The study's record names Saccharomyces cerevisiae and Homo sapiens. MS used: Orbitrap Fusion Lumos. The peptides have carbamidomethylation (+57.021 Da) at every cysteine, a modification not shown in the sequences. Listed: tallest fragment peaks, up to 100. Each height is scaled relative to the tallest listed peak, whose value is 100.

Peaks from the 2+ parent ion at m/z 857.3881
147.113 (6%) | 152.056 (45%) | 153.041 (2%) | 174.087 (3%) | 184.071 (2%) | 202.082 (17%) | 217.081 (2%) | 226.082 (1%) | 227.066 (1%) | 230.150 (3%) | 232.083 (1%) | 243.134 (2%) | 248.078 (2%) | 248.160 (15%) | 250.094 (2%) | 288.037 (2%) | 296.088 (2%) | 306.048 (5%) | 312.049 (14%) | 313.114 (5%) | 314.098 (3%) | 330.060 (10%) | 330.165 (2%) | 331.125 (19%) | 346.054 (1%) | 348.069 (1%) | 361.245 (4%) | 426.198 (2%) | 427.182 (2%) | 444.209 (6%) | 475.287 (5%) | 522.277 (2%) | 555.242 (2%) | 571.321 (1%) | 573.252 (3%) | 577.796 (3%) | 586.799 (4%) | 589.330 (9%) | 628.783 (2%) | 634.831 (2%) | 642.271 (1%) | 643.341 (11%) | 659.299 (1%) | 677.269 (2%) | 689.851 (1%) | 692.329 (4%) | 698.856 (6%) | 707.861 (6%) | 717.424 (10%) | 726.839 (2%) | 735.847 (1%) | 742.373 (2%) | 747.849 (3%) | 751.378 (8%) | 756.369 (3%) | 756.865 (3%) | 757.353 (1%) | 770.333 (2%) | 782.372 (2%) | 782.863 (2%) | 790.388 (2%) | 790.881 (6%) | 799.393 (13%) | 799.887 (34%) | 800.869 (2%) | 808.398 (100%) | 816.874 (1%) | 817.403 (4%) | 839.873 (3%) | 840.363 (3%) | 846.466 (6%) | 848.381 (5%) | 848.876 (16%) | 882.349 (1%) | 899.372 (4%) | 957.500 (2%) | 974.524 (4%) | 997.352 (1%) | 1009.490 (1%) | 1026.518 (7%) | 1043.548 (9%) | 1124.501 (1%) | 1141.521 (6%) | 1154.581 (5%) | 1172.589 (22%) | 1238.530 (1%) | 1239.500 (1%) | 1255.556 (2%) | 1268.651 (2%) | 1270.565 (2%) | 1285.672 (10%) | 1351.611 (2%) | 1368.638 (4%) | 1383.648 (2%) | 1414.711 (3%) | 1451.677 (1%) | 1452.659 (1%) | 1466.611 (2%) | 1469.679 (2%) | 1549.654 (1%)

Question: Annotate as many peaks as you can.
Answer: 147.113 is y1; 248.160 is y2; 361.245 is y3; 475.287 is y4; 589.330 is y5; 717.424 is y6; 846.466 is y7; 974.524 is y8; 1141.521 is y9; 1270.565 is y10; 1383.648 is y11; 692.329 is y11²⁺; 202.082 is b2; 331.125 is b3; 444.209 is b4; 573.252 is b5; 997.352 is b8; 677.269 is b11²⁺; 1466.611 is b12; 230.150 is y2-H2O; 571.321 is y5-H2O; 957.500 is y8-NH3; 1043.548 is y9-H3PO4; 1124.501 is y9-NH3; 522.277 is y9-H3PO4²⁺; 1172.589 is y10-H3PO4; 586.799 is y10-H3PO4²⁺; 1285.672 is y11-H3PO4; 643.341 is y11-H3PO4²⁺; 1414.711 is y12-H3PO4; 707.861 is y12-H3PO4²⁺; 747.849 is y12-H2O²⁺; 751.378 is y13-H3PO4²⁺; 184.071 is b2-H2O; 313.114 is b3-H2O; 314.098 is b3-NH3; 426.198 is b4-H2O; 427.182 is b4-NH3; 555.242 is b5-H2O; 642.271 is b6-H3PO4; 770.333 is b7-H3PO4; 899.372 is b8-H3PO4; 1255.556 is b11-H3PO4; 1368.638 is b12-H3PO4; 1469.679 is b13-H3PO4; 1549.654 is b13-H2O; 174.087 is a2; 808.398 is prec-H3PO4²⁺; 848.381 is prec-H2O²⁺; 848.876 is prec-NH3²⁺; 217.081 is internal SE; 243.134 is internal EL; 330.165 is internal SEL

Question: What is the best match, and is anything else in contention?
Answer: NSELES(ph)QEKNNLTK (prob. 99%)

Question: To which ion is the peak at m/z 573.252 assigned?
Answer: The signal at m/z 573.252 corresponds to b5, namely the first 5 residues (NSELE), charge 1+.

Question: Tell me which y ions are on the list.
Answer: y1, y2, y3, y4, y5, y6, y7, y8, y9, y10 and y11.

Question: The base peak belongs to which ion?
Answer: The m/z 808.398 peak is prec-H3PO4²⁺, meaning the whole peptide after loss of phosphoric acid.